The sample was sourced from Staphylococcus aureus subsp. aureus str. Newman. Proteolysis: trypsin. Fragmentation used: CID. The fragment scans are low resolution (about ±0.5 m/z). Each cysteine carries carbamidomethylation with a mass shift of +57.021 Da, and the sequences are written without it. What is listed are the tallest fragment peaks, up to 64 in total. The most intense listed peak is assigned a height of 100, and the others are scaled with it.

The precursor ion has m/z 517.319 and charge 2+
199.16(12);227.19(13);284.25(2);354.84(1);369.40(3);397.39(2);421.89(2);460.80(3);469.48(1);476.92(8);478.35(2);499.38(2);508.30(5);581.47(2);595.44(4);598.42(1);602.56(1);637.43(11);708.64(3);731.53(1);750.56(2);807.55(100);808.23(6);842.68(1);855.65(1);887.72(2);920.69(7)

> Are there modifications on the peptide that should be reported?
The answer is no.

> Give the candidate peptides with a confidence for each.
ILGIDLYVK (99%)

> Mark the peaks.
y5 (637.43); y6 +I (750.56); y7 +G (807.55); y8 +L (920.69); y8^2+ (460.80); b2 +IL (227.19); b3 +G (284.25); b4 +I (397.39); a2 (199.16); a4 (369.40); p-H2O^2+ (508.30)

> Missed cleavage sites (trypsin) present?
No missed cleavages.